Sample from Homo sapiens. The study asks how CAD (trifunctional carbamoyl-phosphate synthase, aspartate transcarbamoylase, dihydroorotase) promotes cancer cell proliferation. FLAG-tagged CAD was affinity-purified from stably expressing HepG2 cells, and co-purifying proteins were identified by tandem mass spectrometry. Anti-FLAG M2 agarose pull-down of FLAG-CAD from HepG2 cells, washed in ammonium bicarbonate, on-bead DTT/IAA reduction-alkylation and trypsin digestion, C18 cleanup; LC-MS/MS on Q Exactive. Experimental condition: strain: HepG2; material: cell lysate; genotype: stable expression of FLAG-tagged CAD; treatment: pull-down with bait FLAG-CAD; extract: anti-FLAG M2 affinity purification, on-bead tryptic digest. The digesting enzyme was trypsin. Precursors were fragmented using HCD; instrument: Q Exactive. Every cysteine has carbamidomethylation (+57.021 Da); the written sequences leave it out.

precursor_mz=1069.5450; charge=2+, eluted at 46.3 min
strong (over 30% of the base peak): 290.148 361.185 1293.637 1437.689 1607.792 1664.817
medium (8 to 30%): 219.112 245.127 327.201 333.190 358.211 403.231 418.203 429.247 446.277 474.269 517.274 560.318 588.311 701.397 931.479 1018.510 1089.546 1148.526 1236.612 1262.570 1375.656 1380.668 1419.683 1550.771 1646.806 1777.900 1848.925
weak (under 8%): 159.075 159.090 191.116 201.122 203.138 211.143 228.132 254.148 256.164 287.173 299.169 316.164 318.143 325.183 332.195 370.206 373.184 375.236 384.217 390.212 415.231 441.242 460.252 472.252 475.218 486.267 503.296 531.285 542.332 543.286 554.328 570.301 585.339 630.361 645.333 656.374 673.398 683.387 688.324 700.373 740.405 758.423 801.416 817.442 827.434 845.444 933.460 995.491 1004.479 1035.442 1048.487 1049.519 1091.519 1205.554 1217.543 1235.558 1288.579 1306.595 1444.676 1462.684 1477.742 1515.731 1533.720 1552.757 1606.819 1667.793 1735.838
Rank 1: AAFALGGLGSGFASNREELSAL
Confidence in the match: almost certain, 99%
Mods: none
Formula: C94H148N26O31
Intensity explained: 69%
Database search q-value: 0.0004
Protein: Multifunctional protein CAD (CAD, P27708)
Precursor neutral mass: 2137.075 Da
Specificity: one end was not made by the enzyme
Order not shown by the fragments: A1-F3, A21-L22
Annotation: 203.138: y2, 817.442: y7, 931.479: y8, 1018.510: y9, 1089.546: y10, 1236.612: y11, 1293.637: y12, 1380.668: y13, 1437.689: y14, 1550.771: y15, 1607.792: y16, 1664.817: y17, 1777.900: y18, 290.148: b3, 361.185: b4, 474.269: b5, 531.285: b6, 588.311: b7, 701.397: b8, 758.423: b9, 845.444: b10, 1477.742: b16, 1735.838: b18, 1848.925: b19, 1419.683: y14-18, 1646.806: y17-18, 570.301: b7-18, 683.387: b8-18, 740.405: b9-18, 827.434: b10-18, 333.190: a4, 503.296: a6, 560.318: a7, 673.398: a8, 159.075: int AS, 191.116: int AF-28, 201.122: int LS, 219.112: int AF, 228.132: int LGG, 299.169: int ALGG, 332.195: int FAL, 403.231: int AFAL